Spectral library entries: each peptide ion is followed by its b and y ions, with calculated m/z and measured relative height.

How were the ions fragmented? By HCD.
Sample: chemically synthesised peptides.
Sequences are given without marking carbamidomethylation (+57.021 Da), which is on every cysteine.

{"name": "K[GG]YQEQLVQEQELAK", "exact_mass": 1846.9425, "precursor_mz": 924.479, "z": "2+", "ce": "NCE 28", "x": [147.113,218.150,331.234,406.208,460.277,534.267,588.335,663.310,694.844,717.378,721.878,759.365,791.368,845.436,851.426,904.452,944.505,1003.521,1057.589,1131.579,1185.647,1260.622,1314.690,1388.680,1442.749,1517.723,1605.812,1630.807], "abundance": [21.0,36.0,24.0,63.0,23.0,62.0,28.0,32.0,4.0,43.0,5.0,9.0,30.0,100.0,8.0,51.0,97.0,64.0,74.0,23.0,57.0,14.0,78.0,6.0,85.0,12.0,17.0,8.0], "ann": ["y(1)","y(2)","y(3)","b(2)","y(4)","b(3)","y(5)","b(4)","b(10)^2","y(6)","y(12)^2","b(11)^2","b(5)","y(7)","b(13)^2","b(6)","y(8)","b(7)","y(9)","b(8)","y(10)","b(9)","y(11)","b(10)","y(12)","b(11)","y(13)","b(12)"]}

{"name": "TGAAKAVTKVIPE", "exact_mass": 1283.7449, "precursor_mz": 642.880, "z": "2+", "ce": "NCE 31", "x": [159.076,230.114,245.113,301.151,358.197,414.751,429.246,464.285,500.283,520.827,569.353,599.351,700.399,785.477,828.494,856.514,927.562,984.609,1040.646], "abundance": [2.0,6.0,100.0,5.0,5.0,1.0,2.0,8.0,5.0,10.0,2.0,7.0,4.0,1.0,4.0,2.0,12.0,1.0,38.0], "ann": ["b(2)","b(3)","y(2)","b(4)","y(3)","b(9)^2","b(5)","b(10)^2","b(6)","b(11)^2","b(12)^2","b(7)","b(8)","y(7)","b(9)","y(8)","b(10)","y(9)","b(11)"]}

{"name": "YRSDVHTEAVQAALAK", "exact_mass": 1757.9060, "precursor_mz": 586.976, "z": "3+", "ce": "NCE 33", "x": [147.113,218.150,320.172,331.234,379.683,402.271,407.204,430.206,473.308,494.728,501.285,522.231,530.246,569.814,579.781,601.367,619.349,621.299,643.810,679.328,700.435,714.847,720.378,758.358,771.472,806.908,859.406,900.515,988.448,1001.563,1059.485,1158.554,1428.687], "abundance": [40.9,45.5,3.4,14.8,50.0,10.2,14.8,38.6,13.6,43.2,1.1,100.0,76.1,12.5,40.9,20.5,13.6,60.2,72.7,93.2,20.5,46.6,1.1,21.6,26.1,2.3,1.1,20.5,2.3,26.1,3.4,5.7,1.1], "ann": ["y(1)","y(2)","b(2)","y(3)","b(6)^2","y(4)","b(3)","b(7)^2","y(5)","b(8)^2","y(10)^2","b(4)","b(9)^2","y(11)^2","b(10)^2","y(6)","y(12)^2","b(5)","b(11)^2","b(12)^2","y(7)","b(13)^2","y(14)^2","b(6)","y(8)","b(15)^2","b(7)","y(9)","b(8)","y(10)","b(9)","b(10)","b(13)"]}